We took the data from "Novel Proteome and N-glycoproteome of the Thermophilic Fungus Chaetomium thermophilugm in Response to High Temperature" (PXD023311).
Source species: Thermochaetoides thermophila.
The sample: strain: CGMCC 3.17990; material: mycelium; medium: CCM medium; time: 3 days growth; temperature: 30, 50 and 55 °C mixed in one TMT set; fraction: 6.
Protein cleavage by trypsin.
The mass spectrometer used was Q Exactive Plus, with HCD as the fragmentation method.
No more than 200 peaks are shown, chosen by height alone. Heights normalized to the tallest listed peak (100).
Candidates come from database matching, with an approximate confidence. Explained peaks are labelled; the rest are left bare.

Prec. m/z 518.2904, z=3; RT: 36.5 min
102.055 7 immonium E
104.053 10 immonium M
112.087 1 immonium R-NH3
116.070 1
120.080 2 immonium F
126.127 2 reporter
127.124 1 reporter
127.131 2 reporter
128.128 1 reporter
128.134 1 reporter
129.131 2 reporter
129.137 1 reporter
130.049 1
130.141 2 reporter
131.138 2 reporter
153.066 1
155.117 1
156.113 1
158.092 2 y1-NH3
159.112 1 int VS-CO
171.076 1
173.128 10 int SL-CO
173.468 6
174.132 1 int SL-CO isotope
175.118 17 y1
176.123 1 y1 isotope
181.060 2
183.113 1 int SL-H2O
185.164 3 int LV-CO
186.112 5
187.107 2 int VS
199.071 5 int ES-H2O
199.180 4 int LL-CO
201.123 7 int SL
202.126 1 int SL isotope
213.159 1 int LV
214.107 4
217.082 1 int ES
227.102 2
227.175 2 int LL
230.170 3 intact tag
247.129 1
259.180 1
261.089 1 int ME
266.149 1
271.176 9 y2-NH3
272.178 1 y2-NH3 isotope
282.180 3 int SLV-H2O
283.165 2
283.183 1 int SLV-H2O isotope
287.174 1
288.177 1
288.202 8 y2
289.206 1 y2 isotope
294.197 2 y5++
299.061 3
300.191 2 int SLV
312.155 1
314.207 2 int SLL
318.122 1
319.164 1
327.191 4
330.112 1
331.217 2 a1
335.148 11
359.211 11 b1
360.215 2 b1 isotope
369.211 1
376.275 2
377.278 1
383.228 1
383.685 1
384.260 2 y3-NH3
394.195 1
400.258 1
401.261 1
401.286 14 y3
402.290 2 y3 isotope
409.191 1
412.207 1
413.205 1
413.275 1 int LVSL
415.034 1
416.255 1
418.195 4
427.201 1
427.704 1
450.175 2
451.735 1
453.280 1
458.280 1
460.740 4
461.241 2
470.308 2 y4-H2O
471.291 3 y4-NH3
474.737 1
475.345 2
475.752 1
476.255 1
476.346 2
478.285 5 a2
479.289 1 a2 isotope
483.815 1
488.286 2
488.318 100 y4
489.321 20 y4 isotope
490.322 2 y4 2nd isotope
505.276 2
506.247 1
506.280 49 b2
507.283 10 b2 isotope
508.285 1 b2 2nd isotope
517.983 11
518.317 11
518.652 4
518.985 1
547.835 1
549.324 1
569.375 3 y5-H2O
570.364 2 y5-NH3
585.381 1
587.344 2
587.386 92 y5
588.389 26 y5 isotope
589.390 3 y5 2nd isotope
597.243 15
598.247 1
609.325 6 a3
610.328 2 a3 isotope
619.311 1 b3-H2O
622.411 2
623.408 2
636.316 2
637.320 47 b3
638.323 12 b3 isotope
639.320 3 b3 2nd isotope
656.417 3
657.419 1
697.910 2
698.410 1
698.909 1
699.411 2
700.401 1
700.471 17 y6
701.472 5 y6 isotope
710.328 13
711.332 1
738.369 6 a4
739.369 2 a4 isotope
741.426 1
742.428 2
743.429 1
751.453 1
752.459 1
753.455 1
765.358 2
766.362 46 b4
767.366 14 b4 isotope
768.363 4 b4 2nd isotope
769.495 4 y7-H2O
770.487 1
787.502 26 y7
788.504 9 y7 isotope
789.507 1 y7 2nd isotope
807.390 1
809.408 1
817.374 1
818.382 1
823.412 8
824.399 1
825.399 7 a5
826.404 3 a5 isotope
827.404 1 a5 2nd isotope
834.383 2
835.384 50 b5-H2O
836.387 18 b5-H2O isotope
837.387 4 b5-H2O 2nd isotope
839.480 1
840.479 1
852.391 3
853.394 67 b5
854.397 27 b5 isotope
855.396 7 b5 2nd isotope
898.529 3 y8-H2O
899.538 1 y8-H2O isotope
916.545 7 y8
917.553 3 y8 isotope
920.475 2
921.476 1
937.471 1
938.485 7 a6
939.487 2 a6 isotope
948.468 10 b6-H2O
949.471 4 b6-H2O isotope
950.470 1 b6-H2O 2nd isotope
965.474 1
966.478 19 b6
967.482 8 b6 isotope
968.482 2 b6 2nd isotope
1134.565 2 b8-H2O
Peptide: [+229.1629]-EFMESLVSLLR, firm
Calculated monoisotopic mass: 1551.8534 Da
Precursor error: -2.6 ppm
Bond coverage: 10 of 10
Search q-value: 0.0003
Organism: Chaetomium thermophilum
Observed mass: 1551.849 Da
Order taken from the database: none